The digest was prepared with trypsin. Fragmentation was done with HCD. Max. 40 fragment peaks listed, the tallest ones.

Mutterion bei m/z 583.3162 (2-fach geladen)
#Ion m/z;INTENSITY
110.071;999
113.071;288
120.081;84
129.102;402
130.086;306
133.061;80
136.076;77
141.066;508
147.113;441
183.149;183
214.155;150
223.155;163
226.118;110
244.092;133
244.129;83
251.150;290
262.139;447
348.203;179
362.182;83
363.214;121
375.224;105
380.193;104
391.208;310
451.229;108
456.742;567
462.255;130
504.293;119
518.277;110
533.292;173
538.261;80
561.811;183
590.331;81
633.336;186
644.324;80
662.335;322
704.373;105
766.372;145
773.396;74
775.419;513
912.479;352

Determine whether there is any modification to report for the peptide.
Yes. Modification list: carbamylation on the N-terminus.

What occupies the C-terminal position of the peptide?
K, lysine.

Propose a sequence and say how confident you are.
(+43.01)-PLHLEASLDK, 99%

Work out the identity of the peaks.
147.113 y1 | 262.139 y2 | 375.224 y3 | 462.255 y4 | 533.292 y5 | 662.335 y6 | 775.419 y7 | 912.479 y8 | 456.742 y8^2+ | 141.066 b1 | 391.208 b3 | 504.293 b4 | 633.336 b5 | 704.373 b6 | 129.102 y1-H2O | 130.086 y1-NH3 | 244.129 y2-H2O | 644.324 y6-H2O | 773.396 b7-H2O | 113.071 a1 | 363.214 a3 | 223.155 internal LH-CO | 251.150 internal LH | 362.182 internal HLE-H2O | 380.193 internal HLE | 451.229 internal HLEA | 110.071 imm(H)

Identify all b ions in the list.
b1, b3, b4, b5 and b6.

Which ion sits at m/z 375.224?
At m/z 375.224 the ion is y3, which denotes the last 3 residues (LDK), charge 1+.

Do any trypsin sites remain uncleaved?
It has none.